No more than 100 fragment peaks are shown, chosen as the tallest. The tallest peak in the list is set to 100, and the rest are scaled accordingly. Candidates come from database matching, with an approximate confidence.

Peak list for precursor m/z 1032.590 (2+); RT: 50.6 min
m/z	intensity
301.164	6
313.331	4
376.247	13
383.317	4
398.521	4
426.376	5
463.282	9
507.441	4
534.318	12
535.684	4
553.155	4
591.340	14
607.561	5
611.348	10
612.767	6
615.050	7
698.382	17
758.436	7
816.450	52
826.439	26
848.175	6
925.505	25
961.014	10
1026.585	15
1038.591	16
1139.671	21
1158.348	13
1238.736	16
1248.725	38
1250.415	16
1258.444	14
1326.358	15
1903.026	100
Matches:
#1 [+304.2071]-ASAGPQPLLVQSC[+57.0215]K[+304.2071]: 99%
PTMs: a TMTpro tag on the N-terminus, carbamidomethylation on C13 and a TMTpro tag on K14 | Formula: C78[13C]14H156N20[15N]4O26S | Calculated mass: 2063.1694 Da | Matched intensity: 55% | Backbone bonds with an ion: 10 of 13 | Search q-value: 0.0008 | Residues the ladder does not order: P5-Q6, P7-L8, C13-K14
Annotation:
- b1, 376.247
- b2, 463.282
- b3, 534.318
- b4, 591.340
- y2, 611.348
- y3, 698.382
- b6, 816.450
- y4, 826.439
- y5, 925.505
- b8, 1026.585
- y6, 1038.591
- b9, 1139.671
- b10, 1238.736
- y8, 1248.725

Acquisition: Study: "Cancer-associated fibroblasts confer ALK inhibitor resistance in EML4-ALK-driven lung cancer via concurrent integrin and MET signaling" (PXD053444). The material is from Homo sapiens. Recorded for this sample: run type: fraction series; extract: whole proteome (no phospho-enrichment); tmt channels: vehicle (DMSO) or ALK inhibitor (AL1), monoculture or coculture with fibroblasts, 4 replicates each; fraction: 19. Proteins were digested with trypsin. Spectra were acquired on Q Exactive.